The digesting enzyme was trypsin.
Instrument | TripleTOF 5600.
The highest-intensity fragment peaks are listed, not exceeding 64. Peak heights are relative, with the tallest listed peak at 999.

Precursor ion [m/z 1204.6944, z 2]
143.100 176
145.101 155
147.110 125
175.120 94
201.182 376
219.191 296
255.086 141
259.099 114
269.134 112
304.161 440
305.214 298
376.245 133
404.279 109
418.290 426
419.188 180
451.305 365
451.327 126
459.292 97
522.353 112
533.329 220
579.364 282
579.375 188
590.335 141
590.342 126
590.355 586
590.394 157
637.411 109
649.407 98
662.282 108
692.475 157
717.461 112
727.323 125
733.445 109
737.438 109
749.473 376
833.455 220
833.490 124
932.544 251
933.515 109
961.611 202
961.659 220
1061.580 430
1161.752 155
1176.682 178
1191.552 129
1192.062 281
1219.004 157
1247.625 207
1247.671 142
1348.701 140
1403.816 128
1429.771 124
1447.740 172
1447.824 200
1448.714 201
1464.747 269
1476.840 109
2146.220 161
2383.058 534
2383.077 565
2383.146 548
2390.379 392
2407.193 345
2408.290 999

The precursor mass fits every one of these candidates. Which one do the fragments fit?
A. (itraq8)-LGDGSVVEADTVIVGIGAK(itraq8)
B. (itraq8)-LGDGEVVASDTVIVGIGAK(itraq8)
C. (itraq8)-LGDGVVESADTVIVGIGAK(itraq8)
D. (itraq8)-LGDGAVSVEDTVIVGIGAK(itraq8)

A = (itraq8)-LGDGSVVEADTVIVGIGAK(itraq8). A count of matched b and y ions gives 14 for A, 10 for B, 11 for C and 10 for D.

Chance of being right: 0.99
Annotation: b8 at 1061.580; b1 at 418.290; y5 at 749.473; tag ion at 305.214; b7 at 932.544; b6 at 833.455; b10 at 1247.625; y3 at 579.375; b12 at 1447.740; y9 at 1161.752; b11 at 1348.701; b3 at 590.342; y1 at 451.327; b12-H2O at 1429.771; y2 at 522.353; y12 at 1476.840